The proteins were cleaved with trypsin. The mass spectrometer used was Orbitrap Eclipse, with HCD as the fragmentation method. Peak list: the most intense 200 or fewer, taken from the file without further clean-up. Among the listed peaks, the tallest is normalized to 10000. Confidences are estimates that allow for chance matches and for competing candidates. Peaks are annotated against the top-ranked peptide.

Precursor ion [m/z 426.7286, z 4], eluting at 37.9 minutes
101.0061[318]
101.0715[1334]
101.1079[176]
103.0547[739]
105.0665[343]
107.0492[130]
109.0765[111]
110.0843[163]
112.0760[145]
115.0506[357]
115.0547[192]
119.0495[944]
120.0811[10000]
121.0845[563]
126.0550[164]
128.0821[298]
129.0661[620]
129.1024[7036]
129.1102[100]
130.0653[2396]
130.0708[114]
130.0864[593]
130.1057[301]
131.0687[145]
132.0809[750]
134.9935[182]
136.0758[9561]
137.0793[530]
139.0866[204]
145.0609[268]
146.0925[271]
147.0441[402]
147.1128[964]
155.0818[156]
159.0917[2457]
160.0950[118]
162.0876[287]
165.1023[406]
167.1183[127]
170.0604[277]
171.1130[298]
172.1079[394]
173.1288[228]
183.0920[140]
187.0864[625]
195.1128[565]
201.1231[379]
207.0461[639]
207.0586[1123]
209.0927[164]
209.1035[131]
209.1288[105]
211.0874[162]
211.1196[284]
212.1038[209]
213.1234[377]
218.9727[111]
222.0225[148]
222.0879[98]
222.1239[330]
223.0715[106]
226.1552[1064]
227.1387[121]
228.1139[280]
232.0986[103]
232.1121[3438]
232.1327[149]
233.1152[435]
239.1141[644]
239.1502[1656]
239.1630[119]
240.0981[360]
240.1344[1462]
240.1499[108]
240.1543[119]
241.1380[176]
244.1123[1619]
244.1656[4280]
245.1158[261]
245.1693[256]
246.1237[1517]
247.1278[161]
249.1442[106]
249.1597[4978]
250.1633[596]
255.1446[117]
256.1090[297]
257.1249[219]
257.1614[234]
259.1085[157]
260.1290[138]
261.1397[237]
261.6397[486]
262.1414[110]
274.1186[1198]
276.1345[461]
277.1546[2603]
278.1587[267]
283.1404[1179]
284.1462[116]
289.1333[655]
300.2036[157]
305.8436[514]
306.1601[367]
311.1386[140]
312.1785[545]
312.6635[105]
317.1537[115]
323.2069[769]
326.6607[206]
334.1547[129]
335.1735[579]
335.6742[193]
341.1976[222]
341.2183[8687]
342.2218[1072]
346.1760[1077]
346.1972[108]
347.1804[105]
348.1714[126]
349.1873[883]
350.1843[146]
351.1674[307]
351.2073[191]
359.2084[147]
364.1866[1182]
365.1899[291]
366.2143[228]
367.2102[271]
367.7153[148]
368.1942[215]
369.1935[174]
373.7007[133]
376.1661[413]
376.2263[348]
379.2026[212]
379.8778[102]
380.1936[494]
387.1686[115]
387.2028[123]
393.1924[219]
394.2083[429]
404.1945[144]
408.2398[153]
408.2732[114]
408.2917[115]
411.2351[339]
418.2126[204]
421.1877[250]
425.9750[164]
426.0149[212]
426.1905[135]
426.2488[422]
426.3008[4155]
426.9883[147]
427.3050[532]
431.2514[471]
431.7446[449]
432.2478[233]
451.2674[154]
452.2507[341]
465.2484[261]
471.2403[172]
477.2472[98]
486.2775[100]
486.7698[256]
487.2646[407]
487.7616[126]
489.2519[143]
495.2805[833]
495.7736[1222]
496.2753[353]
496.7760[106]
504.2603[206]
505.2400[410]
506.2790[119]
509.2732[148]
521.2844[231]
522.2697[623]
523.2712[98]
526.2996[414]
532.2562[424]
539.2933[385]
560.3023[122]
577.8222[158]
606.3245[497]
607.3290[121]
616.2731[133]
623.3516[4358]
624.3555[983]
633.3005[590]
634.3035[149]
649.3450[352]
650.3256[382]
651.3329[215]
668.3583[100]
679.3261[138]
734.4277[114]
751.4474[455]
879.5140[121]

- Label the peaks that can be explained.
  - y1 +K, 147.11
- y2 +P, 244.17
- y3 +P, 341.22
- y3 2+, 171.11
- y5 +GQ, 526.30
- y6 +P, 623.35
- y6 2+, 312.18
- y7 +K, 751.45
- y7 2+, 376.23
- b2 +YL, 277.15
- y1-H2O, 129.10
- y1-NH3, 130.09
- y2-H2O, 226.16
- y2-NH3, 227.14
- y3-H2O, 323.21
- y4-H2O, 451.27
- y4-NH3, 452.25
- y5-NH3, 509.27
- y6-NH3, 606.32
- y8-NH3 2+, 431.74
- y9-NH3 2+, 495.77
- b5-H2O, 679.33
- a2, 249.16
- int. PG, 155.08
- int. PP-CO, 167.12
- int. PP, 195.11
- int. QQ, 257.12
- int. QK, 257.16
- int. PGQ, 283.14
- int. PGQP, 380.19
- int. QKPG, 411.24
- int. AWY, 421.19
- int. PGQPP, 477.25
- imm Q, 101.07
- imm K, 101.11
- imm Y, 136.08
- imm W, 159.09
- imm Y M+1, 137.08
- imm W M+1, 160.10
- y2 M+1, 245.17
- a2 M+1, 250.16
- b2 M+1, 278.16
- int. PGQ M+1, 284.15
- y3 M+1, 342.22
- y8-NH3 2+ M+1, 432.25
- y9-NH3 2+ M+1, 496.28
- y9-NH3 2+ M+2, 496.78
- y6-NH3 M+1, 607.33
- y6 M+1, 624.36

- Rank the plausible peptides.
  YLAWYQQKPGQPPK
Confidence: very strong, 99%

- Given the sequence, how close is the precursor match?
  The calculated value is m/z 426.7281, and the resulting error is +1.3 ppm.

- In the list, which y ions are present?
  y1, y2, y3, y5, y6 and y7.

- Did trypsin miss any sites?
  No missed sites.